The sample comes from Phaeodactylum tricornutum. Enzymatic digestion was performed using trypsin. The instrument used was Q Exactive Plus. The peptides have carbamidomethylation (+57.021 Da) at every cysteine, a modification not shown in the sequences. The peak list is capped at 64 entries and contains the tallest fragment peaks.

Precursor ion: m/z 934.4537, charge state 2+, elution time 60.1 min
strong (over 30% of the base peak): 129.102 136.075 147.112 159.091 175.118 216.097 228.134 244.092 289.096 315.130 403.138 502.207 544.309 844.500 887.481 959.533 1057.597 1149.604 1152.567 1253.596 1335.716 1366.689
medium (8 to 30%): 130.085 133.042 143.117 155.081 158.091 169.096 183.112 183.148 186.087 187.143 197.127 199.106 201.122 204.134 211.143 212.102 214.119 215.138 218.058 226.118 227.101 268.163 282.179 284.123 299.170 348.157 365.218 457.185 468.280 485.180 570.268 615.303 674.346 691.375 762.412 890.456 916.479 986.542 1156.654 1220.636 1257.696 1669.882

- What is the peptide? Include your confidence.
  CGANVITGFDAAFPNSVK
Reliability: near certain, 99%
Competing matches: -

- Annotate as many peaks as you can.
  y1-H2O 129.102
y1-NH3 130.085
a1 133.042
y1 147.112
b2 218.058
b3 289.096
b4 403.138
b5-NH3 485.180
b5 502.207
y5 544.309
y6-NH3 674.346
y6 691.375
y7 762.412
y11 1152.567
y13 1366.689

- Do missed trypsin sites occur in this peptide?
  The peptide contains none.

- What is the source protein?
  NAD-dependent epimerase/dehydratase domain-containing protein (PTTT1_LOCUS7589, A0A8J9X3M8), residues 332 to 349.

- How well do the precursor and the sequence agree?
  Computed m/z 934.4540, giving -0.3 ppm error.